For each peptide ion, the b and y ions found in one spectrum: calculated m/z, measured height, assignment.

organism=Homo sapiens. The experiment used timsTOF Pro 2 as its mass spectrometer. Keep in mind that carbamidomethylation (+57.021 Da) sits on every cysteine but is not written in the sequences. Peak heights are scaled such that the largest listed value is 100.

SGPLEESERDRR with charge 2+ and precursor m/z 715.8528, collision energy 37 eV
331.220 | 72 <y(2)>; 446.247 | 43 <y(3)>; 613.283 | 18 <b(6)>; 818.423 | 100 <y(6)>; 1256.587 | 31 <b(11)>

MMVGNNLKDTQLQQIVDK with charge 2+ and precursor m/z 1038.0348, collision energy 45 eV
361.208 | 100 <y(3)>; 474.292 | 43 <y(4)>; 760.348 | 85 <b(7)>; 971.552 | 98 <y(8)>; 1003.470 | 47 <b(9)>;
1072.600 | 19 <y(9)>; 1187.627 | 60 <y(10)>; 1315.722 | 23 <y(11)>; 1428.806 | 53 <y(12)>

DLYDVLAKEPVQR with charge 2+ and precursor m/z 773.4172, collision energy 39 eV
229.118 | 26 <b(2)>; 392.182 | 31 <b(3)>; 499.299 | 26 <y(4)>; 507.209 | 100 <b(4)>; 606.277 | 39 <b(5)>;
628.341 | 45 <y(5)>; 719.361 | 30 <b(6)>; 756.436 | 59 <y(6)>; 790.398 | 7 <b(7)>; 827.473 | 43 <y(7)>;
918.493 | 9 <b(8)>; 940.557 | 36 <y(8)>; 1039.626 | 7 <y(9)>; 1047.536 | 9 <b(9)>; 1154.653 | 26 <y(10)>;
1317.716 | 18 <y(11)>

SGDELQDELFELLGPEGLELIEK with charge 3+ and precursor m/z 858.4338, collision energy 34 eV
542.798 | 57 <y(10)²⁺>; 630.273 | 18 <b(6)>; 655.882 | 30 <y(12)²⁺>; 745.300 | 58 <b(7)>; 801.472 | 86 <y(7)>;
1027.567 | 18 <y(9)>; 1084.589 | 76 <y(10)>; 1134.495 | 14 <b(10)>; 1197.672 | 100 <y(11)>; 1376.622 | 14 <b(12)>

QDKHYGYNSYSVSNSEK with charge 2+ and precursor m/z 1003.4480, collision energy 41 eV
372.188 | 32 <b(3)>; 477.230 | 15 <y(4)>; 564.262 | 88 <y(5)>; 672.310 | 52 <b(5)>; 1006.438 | 100 <b(8)>;
1497.649 | 17 <y(13)>; 1634.708 | 26 <y(14)>

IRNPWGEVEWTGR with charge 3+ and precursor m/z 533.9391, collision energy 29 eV
333.188 | 36 <y(3)>; 362.698 | 37 <b(6)²⁺>; 384.235 | 18 <b(3)>; 481.288 | 19 <b(4)>; 519.267 | 27 <y(4)>;
634.315 | 20 <b(10)²⁺>; 648.310 | 100 <y(5)>; 667.367 | 36 <b(5)>; 724.389 | 42 <b(6)>; 743.863 | 17 <y(12)²⁺>;
747.378 | 61 <y(6)>; 853.432 | 54 <b(7)>; 876.421 | 7 <y(7)>; 933.442 | 27 <y(8)>; 952.500 | 41 <b(8)>;
1081.542 | 8 <b(9)>